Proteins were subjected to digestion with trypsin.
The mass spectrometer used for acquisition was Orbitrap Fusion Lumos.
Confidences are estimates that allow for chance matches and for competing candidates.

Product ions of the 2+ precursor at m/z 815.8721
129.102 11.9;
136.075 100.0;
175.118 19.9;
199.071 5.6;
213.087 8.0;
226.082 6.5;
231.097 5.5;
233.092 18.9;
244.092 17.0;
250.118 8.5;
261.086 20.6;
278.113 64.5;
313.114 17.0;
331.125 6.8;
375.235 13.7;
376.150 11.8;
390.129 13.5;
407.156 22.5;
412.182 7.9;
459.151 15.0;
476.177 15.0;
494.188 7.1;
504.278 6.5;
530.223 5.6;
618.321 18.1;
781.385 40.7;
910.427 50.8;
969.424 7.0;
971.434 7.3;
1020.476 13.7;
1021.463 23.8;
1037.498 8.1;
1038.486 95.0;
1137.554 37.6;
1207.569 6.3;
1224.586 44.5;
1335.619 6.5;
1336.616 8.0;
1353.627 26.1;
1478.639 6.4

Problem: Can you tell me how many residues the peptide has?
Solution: Its length is 13 residues.

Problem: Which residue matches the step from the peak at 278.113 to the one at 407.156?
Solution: Observed difference: 129.043. Matching residue: glutamate (E). Residue mass: 129.043.

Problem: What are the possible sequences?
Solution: YNESVQEYNQ[+0.9840]TVR, fairly high, 95%

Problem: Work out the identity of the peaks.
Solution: y1 at 175.118, y3 at 375.235, y4 at 504.278, y5 at 618.321, y6 at 781.385, y7 at 910.427, y8 at 1038.486, y9 at 1137.554, y10 at 1224.586, y11 at 1353.627, b2 at 278.113, b3 at 407.156, b4 at 494.188, y8-H2O at 1020.476, y8-NH3 at 1021.463, y10-NH3 at 1207.569, y11-H2O at 1335.619, b2-NH3 at 261.086, b3-NH3 at 390.129, b4-H2O at 476.177, a2 at 250.118, internal-Q[+0.9840]T-H2O at 213.087, internal-NE-H2O at 226.082, internal-Q[+0.9840]T at 231.097, internal-NE at 244.092, internal-NES-H2O at 313.114, internal-NES at 331.125, imm Y at 136.075, y11-H2O M+1 at 1336.616

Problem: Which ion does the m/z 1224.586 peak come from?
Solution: m/z 1224.586 = y10; the last 10 residues (SVQEYNQTVR), charge 1+.